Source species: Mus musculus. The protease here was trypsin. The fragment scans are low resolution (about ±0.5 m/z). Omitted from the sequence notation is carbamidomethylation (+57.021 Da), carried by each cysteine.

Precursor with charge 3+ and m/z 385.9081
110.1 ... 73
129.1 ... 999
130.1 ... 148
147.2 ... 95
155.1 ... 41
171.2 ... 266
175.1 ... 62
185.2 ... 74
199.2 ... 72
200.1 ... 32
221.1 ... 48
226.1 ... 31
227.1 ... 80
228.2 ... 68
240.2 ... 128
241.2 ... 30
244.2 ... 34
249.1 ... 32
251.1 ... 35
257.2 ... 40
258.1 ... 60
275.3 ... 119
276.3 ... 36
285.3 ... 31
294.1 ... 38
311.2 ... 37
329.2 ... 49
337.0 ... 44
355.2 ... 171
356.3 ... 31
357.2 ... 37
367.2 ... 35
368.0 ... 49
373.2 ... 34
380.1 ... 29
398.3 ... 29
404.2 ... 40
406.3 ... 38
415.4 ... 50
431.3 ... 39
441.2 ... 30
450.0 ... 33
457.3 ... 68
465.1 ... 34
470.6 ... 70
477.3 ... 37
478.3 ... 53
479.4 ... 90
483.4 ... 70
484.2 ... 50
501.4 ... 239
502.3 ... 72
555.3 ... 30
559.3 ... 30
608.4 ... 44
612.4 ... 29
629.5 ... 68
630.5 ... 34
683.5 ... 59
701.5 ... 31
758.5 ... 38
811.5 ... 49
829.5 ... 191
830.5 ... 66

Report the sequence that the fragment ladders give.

The precursor, m/z 385.9081 with charge state 3+, has neutral mass 1154.702 Da.

Series: y; read from: C-terminus; start: water plus a proton (19.018):
y1 147.2: +128.2 = K/Q
y2 275.3: +128.1 = K/Q
y4 501.4: +226.1 = tentatively E + P, or L/I + L/I, order unknown
y5 629.5: +128.1 = K/Q
y6 758.5: +129.0 = E
y7 829.5: +71.0 = A
Gap between the last y ion and the whole peptide (MH+): 326.2 = perhaps Y + Y

b ladder, starting at 1.007 for a proton, read from the N-terminus:
b2 199.2: +198.2 = tentatively P + T, or V + V, order unknown
b4 398.3: +199.1 = tentatively A + K/Q, order unknown

From b 199.2, y 829.5 and the neutral mass: 128.0 = K/Q

Sequence with mass gaps: <198.2>(K/Q)AE(K/Q)<226.1>(K/Q)(K/Q).

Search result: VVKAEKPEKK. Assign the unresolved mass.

VV weighs 198.137, for the gap of 198.2.
PE weighs 226.095, for the gap of 226.1.
Its calculated mass is 1154.702 Da, and the precursor gives 1154.702.

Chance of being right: 0.99
Annotation: y1-18 at 129.1 | y1 at 147.2 | a2 at 171.2 | b2 at 199.2 | y2-18 at 257.2 | y2 at 275.3 | b4 at 398.3 | y7(2+) at 415.4 | y8(2+) at 479.4 | y4-18 at 483.4 | y4 at 501.4 | y4 M+1 at 502.3 | y5 at 629.5 | y5 M+1 at 630.5 | y6 at 758.5 | y7 at 829.5 | y7 M+1 at 830.5